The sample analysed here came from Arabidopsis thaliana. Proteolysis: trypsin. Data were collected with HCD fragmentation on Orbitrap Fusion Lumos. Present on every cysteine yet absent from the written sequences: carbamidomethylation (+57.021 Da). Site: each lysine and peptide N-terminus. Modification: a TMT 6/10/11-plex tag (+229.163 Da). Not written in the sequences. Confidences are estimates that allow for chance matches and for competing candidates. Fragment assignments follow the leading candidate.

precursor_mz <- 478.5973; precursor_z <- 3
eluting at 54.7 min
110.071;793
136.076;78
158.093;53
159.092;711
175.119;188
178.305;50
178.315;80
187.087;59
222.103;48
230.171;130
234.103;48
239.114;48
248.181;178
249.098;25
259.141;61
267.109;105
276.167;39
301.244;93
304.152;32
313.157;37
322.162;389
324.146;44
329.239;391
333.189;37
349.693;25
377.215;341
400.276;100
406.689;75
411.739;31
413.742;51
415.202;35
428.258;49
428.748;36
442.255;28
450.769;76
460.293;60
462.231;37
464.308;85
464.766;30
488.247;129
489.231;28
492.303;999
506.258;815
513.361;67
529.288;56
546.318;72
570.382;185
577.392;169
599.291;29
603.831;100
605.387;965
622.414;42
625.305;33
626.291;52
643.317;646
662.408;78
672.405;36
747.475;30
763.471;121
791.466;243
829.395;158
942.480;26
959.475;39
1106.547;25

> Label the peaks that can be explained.
mz,ion
110.071,H immonium
136.076,Y immonium
158.093,y1-NH3+
159.092,W immonium
175.119,y1+
230.171,intact tag
239.114,int HE-CO
249.098,int HE-H2O
259.141,y2-NH3+
267.109,int HE
276.167,y2+
301.244,a1+
313.157,y5-H2O++
322.162,y5++
324.146,int WH
329.239,b1+
377.215,y3+
406.689,y6-NH3++
415.202,y6++
464.308,a2+
464.766,b5++
488.247,y4-H2O+
489.231,y4-NH3+
492.303,b2+
506.258,y4+
529.288,b6++
577.392,a3+
605.387,b3+
625.305,y5-H2O+
626.291,y5-NH3+
643.317,y5+
763.471,a4+
791.466,b4+
829.395,y6+
942.480,y7+

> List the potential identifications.
VYLWHETTR
Confidence: 99%

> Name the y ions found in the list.
y1, y2, y3, y4, y5, y6 and y7.

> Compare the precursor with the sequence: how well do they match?
The m/z calculates to 478.5961, so the error is +2.4 ppm.

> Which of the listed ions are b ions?
b1, b2, b3, b4, b5 and b6.